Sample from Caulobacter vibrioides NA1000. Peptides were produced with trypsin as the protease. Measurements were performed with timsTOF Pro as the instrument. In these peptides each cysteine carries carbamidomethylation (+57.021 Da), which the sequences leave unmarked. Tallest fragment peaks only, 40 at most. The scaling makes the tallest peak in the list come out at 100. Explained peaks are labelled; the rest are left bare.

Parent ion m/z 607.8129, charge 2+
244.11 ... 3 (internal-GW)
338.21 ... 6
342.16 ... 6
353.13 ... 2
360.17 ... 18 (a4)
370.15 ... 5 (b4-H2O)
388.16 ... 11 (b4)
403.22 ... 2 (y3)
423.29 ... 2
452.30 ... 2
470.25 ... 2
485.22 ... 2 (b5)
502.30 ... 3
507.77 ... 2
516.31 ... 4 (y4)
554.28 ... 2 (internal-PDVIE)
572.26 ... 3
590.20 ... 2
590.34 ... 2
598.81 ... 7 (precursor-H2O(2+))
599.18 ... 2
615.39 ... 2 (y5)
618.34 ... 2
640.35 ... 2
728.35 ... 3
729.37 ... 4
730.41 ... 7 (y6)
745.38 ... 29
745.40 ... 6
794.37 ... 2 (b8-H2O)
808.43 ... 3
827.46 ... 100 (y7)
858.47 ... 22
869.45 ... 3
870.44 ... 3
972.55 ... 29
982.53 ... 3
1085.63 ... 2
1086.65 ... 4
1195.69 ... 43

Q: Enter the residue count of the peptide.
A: Length: 11 residues.

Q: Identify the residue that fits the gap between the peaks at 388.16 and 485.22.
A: The match is proline (P): gap 97.06, residue mass 97.05.

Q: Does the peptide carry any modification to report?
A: No modification to report.

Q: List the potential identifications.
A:
  GSGWPDVIEVR: 99%